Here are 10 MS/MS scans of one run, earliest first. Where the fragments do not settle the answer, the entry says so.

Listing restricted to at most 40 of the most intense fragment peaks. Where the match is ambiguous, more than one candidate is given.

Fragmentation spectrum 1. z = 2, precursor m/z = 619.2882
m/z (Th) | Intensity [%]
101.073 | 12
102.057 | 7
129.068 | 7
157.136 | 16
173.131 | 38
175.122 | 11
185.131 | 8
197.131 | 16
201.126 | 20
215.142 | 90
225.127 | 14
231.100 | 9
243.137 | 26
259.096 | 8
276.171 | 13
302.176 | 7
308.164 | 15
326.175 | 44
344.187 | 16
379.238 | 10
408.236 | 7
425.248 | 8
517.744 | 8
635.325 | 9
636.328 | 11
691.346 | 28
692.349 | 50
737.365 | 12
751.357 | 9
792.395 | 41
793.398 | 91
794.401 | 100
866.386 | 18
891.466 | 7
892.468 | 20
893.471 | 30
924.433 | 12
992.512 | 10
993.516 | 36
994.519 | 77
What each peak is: 102.057 a1, 231.100 a2, 259.096 b2, 344.187 a3, 636.328 y6, 751.357 y7, 866.386 y8
Best candidate: EEIDDSSIDSK
Confidence in the match: good
Elemental formula: C49H80N12O25 | Intensity explained: 8% | Stretches of unproven order: S6-K11

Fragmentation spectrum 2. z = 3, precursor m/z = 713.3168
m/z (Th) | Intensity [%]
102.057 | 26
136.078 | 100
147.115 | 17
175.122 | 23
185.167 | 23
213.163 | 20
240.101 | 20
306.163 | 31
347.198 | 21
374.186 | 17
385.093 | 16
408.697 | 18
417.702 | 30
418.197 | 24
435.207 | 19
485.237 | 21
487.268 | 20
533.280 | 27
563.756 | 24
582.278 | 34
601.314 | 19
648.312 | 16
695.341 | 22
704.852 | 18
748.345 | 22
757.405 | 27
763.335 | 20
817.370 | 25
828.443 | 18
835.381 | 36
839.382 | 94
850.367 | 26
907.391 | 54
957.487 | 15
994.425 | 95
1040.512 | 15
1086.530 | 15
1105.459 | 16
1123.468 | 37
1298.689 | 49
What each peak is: 102.057 immonium E, 136.078 immonium Y, 147.115 y1, 347.198 y3, 374.186 b7-18^2+, 417.702 b8-18^2+, 418.197 b8-17^2+, 533.280 y4, 563.756 b10-18^2+, 648.312 y5, 748.345 b7-17, 763.335 y6, 835.381 b8-17, 850.367 y7, 907.391 y8, 994.425 y9, 1105.459 y10-18, 1123.468 y10
Best candidate: QTGQHVNSYESGSDDWAEK
Confidence in the match: good
Elemental formula: C89H128N26O36 | Intensity explained: 52% | Stretches of unproven order: Q1-Y9, A17-E18

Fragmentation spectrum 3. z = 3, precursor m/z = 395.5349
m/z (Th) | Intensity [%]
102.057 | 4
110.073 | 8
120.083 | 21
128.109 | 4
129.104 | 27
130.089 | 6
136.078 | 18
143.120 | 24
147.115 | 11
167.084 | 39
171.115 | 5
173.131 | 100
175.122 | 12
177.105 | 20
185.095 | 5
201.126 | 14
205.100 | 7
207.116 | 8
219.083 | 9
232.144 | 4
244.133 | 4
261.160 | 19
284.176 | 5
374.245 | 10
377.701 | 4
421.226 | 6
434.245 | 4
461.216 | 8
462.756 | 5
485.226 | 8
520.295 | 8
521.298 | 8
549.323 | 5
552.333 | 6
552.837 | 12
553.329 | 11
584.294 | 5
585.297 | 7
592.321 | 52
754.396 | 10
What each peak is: 102.057 a1, 110.073 immonium H, 129.104 y1-18, 130.089 y1-17, 147.115 y1, 207.116 y3^2+, 284.176 y2, 377.701 y6^2+, 434.245 y7^2+, 462.756 y8^2+, 754.396 y6
Best candidate: EMGINNIEHK
Confidence in the match: good
Elemental formula: C49H81N15O17S | Intensity explained: 17% | Stretches of unproven order: E1-M2, N5-I7

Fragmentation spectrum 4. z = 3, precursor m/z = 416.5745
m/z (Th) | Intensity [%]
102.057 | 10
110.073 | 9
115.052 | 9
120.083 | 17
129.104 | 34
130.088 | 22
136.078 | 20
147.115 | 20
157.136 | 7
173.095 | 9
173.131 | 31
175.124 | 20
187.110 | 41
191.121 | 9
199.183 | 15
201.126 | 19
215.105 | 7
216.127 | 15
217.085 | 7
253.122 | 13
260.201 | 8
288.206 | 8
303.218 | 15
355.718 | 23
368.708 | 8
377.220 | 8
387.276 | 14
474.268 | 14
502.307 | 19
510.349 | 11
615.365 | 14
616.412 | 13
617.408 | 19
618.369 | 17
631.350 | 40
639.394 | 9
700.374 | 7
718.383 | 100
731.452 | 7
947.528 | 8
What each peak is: 130.088 y1-17, 147.115 y1, 199.183 a2, 616.412 y5
Best candidate: LIM[Oxidation]EEVELKK
Confidence in the match: tentative

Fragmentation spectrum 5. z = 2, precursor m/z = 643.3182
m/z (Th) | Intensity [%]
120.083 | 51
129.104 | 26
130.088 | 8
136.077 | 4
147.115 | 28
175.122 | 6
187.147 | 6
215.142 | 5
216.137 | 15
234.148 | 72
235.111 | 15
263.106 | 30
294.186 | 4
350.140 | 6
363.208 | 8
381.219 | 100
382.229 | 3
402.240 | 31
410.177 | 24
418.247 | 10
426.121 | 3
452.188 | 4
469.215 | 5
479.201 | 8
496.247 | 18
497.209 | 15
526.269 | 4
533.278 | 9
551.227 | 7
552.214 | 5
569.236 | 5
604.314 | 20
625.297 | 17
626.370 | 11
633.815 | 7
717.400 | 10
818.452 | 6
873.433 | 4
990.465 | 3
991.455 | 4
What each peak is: 175.122 y1, 418.247 y4, 533.278 y5, 551.227 b6-18, 552.214 b6-17, 569.236 b6, 604.314 y6, 717.400 y7, 818.452 y8
Best candidate: [Gln->pyro-Glu]-QGANNTLADGSVR
Confidence in the match: good
Elemental formula: C51H84N18O21 | Intensity explained: 13% | Stretches of unproven order: Q1-N5, G10-V12

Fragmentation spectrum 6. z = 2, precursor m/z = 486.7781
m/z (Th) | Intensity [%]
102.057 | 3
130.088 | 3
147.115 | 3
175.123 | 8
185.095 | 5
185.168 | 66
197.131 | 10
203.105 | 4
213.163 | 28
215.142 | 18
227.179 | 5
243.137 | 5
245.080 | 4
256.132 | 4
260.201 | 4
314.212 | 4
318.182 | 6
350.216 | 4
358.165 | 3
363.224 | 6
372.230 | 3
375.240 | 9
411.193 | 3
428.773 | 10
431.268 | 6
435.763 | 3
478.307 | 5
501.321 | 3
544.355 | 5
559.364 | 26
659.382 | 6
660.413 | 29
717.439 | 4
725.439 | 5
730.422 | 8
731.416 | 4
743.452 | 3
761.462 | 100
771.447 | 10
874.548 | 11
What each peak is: 102.057 a1, 130.088 y1-17, 147.115 y1, 215.142 a2, 243.137 b2, 318.182 y3, 411.193 b4-18, 431.268 y4, 544.355 y5, 659.382 y6, 730.422 y7
Best candidate: EIADLLNGK
Confidence in the match: good
Elemental formula: C42H73N11O15 | Intensity explained: 15% | Stretches of unproven order: E1-I2, N7-G8

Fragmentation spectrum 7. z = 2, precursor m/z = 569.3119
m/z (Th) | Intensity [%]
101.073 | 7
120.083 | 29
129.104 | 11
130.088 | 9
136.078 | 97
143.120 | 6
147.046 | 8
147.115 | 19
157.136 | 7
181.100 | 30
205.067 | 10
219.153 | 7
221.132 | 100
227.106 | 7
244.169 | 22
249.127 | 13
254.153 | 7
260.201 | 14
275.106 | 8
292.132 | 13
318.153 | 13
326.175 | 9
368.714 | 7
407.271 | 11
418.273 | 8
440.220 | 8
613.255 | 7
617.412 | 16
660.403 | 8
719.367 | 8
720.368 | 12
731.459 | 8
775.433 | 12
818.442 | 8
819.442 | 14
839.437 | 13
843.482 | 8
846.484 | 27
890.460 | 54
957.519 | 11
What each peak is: 101.073 immonium Q, 120.083 immonium F, 129.104 y1-18, 130.088 y1-17, 136.078 immonium Y, 147.115 y1, 260.201 y2, 275.106 b2-17, 292.132 b2, 407.271 y3, 440.220 int(DNPL), 617.412 y5, 731.459 y6, 846.484 y7, 957.519 y8-17
Best candidate: YQDNPLFLK
Confidence in the match: firm
Elemental formula: C54H80N12O15 | Intensity explained: 42% | Stretches of unproven order: Y1-Q2, P5-L6
Probably mixed in: TFDDLESAIK (2+, m/z 569.79): 249.127 b2, 418.273 y4, 660.403 y6, 775.433 y7, 890.460 y8

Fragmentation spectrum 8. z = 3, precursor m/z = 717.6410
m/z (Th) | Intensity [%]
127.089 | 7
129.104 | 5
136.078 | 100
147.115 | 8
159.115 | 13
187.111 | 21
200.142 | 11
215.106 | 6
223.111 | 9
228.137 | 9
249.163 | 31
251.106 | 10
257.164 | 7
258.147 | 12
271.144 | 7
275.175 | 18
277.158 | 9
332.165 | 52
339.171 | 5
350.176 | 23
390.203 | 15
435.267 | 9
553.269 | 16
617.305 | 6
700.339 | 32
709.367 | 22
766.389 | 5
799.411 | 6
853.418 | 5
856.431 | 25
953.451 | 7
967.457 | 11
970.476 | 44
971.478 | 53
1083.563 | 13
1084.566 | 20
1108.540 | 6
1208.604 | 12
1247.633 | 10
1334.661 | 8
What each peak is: 127.089 a2, 136.078 immonium Y
Best candidate: GPDDEGYFYEDHISM[Oxidation]GFR
Confidence in the match: tentative

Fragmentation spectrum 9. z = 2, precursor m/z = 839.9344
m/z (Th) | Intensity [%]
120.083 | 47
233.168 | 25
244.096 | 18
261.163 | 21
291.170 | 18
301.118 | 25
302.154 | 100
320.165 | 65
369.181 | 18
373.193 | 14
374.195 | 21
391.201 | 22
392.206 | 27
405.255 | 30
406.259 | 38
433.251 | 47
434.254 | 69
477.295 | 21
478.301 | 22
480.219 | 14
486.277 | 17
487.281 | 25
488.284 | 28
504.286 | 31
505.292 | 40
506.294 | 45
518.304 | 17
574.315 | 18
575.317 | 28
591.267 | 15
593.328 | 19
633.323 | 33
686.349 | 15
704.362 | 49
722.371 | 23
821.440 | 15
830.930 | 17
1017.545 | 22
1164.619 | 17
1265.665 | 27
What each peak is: 120.083 immonium F, 244.096 b2, 291.170 y3, 301.118 b3, 518.304 y5, 830.930 p-18^2+, 1017.545 y10, 1164.619 y11, 1265.665 y12
Best candidate: QDGITFNTGNINLSGK
Confidence in the match: good
Elemental formula: C71H115N21O26 | Intensity explained: 18% | Stretches of unproven order: Q1-D2, N7-I11, N12-L13, S14-K16

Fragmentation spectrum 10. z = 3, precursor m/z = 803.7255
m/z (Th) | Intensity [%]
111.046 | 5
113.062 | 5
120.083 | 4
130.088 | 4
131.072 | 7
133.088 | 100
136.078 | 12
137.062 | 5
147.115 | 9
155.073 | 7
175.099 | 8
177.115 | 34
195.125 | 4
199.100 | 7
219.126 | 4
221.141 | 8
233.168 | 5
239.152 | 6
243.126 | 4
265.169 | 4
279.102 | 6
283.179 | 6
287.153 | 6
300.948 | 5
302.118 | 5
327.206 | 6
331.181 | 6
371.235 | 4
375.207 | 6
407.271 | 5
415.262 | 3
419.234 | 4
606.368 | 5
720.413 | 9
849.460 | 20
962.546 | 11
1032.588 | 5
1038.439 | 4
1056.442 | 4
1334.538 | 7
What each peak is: 120.083 immonium F, 130.088 y1-17, 136.078 immonium Y, 147.115 y1, 407.271 y3, 606.368 y5, 720.413 y6, 849.460 y7, 962.546 y8, 1038.439 b11-18, 1056.442 b11, 1334.538 b13
Best candidate: SGMGYTGSDSIYDLIENAQFIK
Confidence in the match: good
Elemental formula: C106H161N25O37S | Intensity explained: 26% | Stretches of unproven order: S1-I11, Y12-D13, A18-Q19, F20-I21

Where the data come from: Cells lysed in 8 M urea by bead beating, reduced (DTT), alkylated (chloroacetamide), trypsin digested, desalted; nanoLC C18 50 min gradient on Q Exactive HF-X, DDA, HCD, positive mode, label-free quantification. Sample details: material: bacterial cells; medium: meat simulation medium; time: exponential growth phase. Digest: trypsin. Fragmentation: HCD; instrument: Q Exactive HF-X.